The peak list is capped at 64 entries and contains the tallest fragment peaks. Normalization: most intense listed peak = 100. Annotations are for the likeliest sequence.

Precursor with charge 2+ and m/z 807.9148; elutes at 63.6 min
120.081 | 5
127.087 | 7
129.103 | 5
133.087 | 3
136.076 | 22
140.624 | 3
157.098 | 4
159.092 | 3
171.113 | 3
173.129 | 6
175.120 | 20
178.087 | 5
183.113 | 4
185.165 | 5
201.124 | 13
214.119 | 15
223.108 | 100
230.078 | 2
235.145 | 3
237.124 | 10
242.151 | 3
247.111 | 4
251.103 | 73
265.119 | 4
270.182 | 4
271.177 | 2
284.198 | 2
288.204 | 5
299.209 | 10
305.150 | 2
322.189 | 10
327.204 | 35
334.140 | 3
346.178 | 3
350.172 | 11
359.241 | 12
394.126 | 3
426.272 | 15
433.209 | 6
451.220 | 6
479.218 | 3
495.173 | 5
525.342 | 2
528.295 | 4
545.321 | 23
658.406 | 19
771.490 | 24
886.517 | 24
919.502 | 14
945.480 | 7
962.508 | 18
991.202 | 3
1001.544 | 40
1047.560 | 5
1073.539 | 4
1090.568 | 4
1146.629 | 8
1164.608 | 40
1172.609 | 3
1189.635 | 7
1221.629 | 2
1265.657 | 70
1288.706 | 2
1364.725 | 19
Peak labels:
175.120 y1 +R
288.204 y2 +L
359.241 y3 +A
545.321 y4 +W
658.406 y5 +I
771.490 y6 +I
886.517 y7 +D
1001.544 y8 +D
1164.608 y9 +Y
1265.657 y10 +T
1364.725 y11 +V
251.103 b2 +SY
350.172 b3 +V
451.220 b4 +T
271.177 y2-NH3
528.295 y4-NH3
433.209 b4-H2O
223.108 a2
173.129 int VT-CO
183.113 int VT-H2O
201.124 int VT
237.124 int TY-CO
265.119 int TY
394.126 int YDD
479.218 int VTYD
495.173 int TYDD
136.076 Y immonium
159.092 W immonium
Potential peptides:
1) SYVTYDDIIWALR: firm
PTMs: none
Elemental formula: C76H111N17O22
Mass error: +3.8 ppm
Intensity explained: 71%
Backbone bonds with an ion: 11 of 12
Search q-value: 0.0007
Protein's organism: Candidatus Nitrospira
Measured neutral mass: 1613.815 Da
Order not shown by the fragments: S1-Y2

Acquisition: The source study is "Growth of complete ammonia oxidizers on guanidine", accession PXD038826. The analysed material came from Candidatus Nitrospira inopinata. Proteomics of the comammox bacterium Nitrospira inopinata grown on guanidine or ammonium as sole substrate. The design compares protein expression between the two substrate treatments, with replicate cultures. Proteolysis: trypsin. Peptides were fragmented with HCD and the spectra were recorded on Q Exactive HF.